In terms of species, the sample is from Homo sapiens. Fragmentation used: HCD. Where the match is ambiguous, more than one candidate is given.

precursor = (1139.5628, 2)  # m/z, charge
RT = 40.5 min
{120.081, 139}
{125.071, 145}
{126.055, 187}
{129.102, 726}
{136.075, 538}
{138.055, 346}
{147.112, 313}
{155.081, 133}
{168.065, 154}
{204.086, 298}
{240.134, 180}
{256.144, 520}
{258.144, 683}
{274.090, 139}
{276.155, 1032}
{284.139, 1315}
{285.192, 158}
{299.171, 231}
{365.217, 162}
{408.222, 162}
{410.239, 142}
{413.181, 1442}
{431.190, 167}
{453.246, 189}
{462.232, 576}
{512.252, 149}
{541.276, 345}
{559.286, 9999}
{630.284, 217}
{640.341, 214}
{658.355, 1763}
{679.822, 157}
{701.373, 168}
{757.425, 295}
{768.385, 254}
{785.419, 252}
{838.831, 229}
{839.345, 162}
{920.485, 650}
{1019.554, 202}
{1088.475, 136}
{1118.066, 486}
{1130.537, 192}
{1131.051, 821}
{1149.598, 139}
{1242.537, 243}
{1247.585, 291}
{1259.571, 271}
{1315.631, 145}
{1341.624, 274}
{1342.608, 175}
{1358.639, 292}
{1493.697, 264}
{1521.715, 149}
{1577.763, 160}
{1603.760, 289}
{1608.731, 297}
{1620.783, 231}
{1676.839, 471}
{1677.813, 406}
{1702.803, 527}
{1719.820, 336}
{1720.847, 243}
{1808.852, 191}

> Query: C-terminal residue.
K, lysine.

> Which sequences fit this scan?
[Carbamyl]-KLGQSLDC[Carbamidomethyl]NAEVYVVPWEK
Match confidence: 0.99

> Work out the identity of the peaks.
* 129.102 = y1-H2O
* 136.075 = Imm-Y
* 147.112 = y1
* 256.144 = int. PW-CO
* 258.144 = y2-H2O
* 276.155 = y2
* 284.139 = int. PW
* 285.192 = b2
* 299.171 = int. LGQ
* 413.181 = int. PWE
* 453.246 = b4-NH3
* 462.232 = y3
* 512.252 = int. VPWE
* 541.276 = y4-H2O
* 559.286 = y4
* 630.284 = b11++
* 640.341 = y5-H2O
* 658.355 = y5
* 679.822 = b12++
* 757.425 = y6
* 768.385 = b7-NH3
* 785.419 = b7
* 920.485 = y7
* 1019.554 = y8
* 1130.537 = b10
* 1131.051 = prec-NH3++
* 1242.537 = b11-NH3
* 1259.571 = b11
* 1341.624 = b12-NH3
* 1358.639 = b12
* 1493.697 = y12
* 1521.715 = b13
* 1603.760 = b14-NH3
* 1608.731 = y13
* 1620.783 = b14
* 1702.803 = b15-NH3
* 1719.820 = b15
* 1808.852 = y15

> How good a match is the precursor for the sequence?
Computed m/z 1139.5623, giving +0.5 ppm error.

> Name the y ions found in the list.
y1, y2, y3, y4, y5, y6, y7, y8, y12, y13 and y15.